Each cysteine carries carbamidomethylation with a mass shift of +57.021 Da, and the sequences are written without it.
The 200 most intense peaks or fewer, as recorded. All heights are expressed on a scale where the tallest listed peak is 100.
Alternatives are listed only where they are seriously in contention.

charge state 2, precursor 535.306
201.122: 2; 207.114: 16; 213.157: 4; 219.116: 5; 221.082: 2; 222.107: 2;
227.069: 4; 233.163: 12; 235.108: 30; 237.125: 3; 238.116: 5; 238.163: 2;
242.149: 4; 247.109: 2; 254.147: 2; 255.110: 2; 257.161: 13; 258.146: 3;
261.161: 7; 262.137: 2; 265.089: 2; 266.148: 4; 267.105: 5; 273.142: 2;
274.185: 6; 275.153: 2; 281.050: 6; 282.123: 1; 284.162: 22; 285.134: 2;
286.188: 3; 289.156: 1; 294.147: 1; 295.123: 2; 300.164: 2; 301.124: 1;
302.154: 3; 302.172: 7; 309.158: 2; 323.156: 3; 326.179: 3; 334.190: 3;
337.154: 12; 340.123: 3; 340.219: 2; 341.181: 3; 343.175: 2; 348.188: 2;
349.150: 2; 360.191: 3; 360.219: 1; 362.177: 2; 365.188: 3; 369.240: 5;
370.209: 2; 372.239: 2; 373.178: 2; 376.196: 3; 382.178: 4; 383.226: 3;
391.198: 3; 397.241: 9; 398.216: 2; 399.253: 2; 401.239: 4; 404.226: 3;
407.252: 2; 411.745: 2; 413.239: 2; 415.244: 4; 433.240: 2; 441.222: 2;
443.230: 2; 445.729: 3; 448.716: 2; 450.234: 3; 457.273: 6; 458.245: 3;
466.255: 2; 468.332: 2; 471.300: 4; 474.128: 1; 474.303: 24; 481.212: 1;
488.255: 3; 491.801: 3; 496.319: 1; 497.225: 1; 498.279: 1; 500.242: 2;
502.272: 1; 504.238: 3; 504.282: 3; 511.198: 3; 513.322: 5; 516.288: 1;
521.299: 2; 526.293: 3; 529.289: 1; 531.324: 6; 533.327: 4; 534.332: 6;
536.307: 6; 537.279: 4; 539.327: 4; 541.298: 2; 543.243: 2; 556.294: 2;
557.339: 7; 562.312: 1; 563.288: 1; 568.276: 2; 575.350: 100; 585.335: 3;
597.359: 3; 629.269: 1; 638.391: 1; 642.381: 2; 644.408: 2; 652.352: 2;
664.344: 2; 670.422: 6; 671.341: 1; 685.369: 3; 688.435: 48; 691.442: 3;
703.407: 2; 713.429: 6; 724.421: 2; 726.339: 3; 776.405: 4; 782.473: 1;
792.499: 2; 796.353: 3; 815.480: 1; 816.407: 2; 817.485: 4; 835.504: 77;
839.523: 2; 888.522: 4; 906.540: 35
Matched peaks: 274.185 y2, 474.303 y4, 575.350 y5, 688.435 y6, 835.504 y7, 906.540 y8, 235.108 b2, 382.178 b3, 257.161 y2-NH3, 457.273 y4-NH3, 557.339 y5-H2O, 670.422 y6-H2O, 817.485 y7-H2O, 888.522 y8-H2O, 207.114 a2, 201.122 int. SL, 233.163 int. FL-CO, 261.161 int. FL, 284.162 int. LTS-H2O, 302.172 int. LTS, 401.239 int. TSLV
Possible identities:
  YAFLTSLVR (0.99)
PTMs: none; Molecular formula: C51H80N12O13; Calculated mass: 1068.5968 Da; Share of listed intensity explained: 58%; Backbone bonds with an ion: 6 of 8; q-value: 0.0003; Precursor neutral mass: 1068.597 Da

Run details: The material is from Arabidopsis thaliana. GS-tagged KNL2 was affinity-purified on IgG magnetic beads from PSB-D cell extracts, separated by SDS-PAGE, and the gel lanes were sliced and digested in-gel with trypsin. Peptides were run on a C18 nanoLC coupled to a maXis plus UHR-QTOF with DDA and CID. Sample conditions: extract: IgG bead affinity purification, in-gel tryptic digest. Cleavage enzyme: trypsin. Data acquired on maXis.